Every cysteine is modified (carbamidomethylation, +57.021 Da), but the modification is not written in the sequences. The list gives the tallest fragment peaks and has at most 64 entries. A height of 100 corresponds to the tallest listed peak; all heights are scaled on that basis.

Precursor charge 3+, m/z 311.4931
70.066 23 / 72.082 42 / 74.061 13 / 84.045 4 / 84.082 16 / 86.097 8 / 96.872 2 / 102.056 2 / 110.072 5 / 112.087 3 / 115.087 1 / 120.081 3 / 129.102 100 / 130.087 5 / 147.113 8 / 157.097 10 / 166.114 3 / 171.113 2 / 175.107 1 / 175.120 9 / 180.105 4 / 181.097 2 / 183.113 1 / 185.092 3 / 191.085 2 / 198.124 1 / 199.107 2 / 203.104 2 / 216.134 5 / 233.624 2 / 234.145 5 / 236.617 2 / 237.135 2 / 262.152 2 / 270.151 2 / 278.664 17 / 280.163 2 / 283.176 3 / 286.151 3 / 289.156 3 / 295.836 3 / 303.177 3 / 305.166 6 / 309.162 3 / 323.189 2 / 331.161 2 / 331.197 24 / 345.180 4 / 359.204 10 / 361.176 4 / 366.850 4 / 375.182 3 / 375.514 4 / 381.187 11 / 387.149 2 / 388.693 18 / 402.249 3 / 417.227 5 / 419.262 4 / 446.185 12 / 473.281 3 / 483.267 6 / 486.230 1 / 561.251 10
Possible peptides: {"GVSKDDPSK": "90%"}
Theoretical neutral mass: 931.4611 Da
Precursor mass error: -3.9 ppm
Matched intensity: 63%
Cleavages seen: 6 of 8
Precursor neutral mass: 931.457 Da
Order not shown by the fragments: G1-V2
Annotation: 129.102 is a2, 72.082 is V immonium, 331.197 is y3, 70.066 is P immonium, 388.693 is y7²⁺, 84.082 is K-NH3 immonium, 74.061 is y1²⁺, 446.185 is internal SKDD, 561.251 is y5, 157.097 is b2, 147.113 is y1, 216.134 is a3, 234.145 is y2, 130.087 is y1-NH3, 345.180 is y6²⁺, 185.092 is internal PS, 331.161 is internal SKD

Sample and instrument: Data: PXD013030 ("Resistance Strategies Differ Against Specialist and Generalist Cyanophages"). Sample conditions: organism: Synechococcus; treatment: cyanophage infection. Digestion of the proteins employed trypsin. Mass spectrometer Q Exactive, fragmentation HCD.